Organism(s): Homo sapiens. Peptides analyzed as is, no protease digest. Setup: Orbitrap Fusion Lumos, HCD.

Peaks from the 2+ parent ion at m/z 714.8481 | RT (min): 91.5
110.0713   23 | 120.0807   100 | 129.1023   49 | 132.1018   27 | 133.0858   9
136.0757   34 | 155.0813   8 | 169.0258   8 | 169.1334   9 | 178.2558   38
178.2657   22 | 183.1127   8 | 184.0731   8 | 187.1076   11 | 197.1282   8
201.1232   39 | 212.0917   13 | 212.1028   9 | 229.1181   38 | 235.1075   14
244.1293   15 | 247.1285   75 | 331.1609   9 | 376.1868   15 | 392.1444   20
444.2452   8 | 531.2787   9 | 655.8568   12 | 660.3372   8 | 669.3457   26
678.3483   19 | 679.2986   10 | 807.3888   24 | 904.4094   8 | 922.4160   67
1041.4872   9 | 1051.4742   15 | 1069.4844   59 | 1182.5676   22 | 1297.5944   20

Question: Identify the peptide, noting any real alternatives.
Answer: KDSLSFEDFLDL
Assignment confidence: confident
Also possible: n/a

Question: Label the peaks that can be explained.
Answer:
  120.0807 immonium F
  132.1018 y1
  183.1127 int(SL-H2O)
  201.1232 int(SL)
  229.1181 y2-H2O
  235.1075 int(SF)
  244.1293 b2
  247.1285 y2
  331.1609 b3
  376.1868 int(DFL)
  392.1444 int(FED)
  444.2452 b4
  531.2787 b5
  660.3372 b6-H2O
  678.3483 b6
  807.3888 b7
  904.4094 b8-H2O
  922.4160 b8
  1041.4872 a9
  1051.4742 b9-H2O
  1069.4844 b9
  1182.5676 b10
  1297.5944 b11

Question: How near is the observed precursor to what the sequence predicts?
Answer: The computed m/z is 714.8483; the error is therefore -0.3 ppm.

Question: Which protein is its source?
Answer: Calcium and integrin-binding protein 1 (CIB1, Q99828), residues 83 to 94.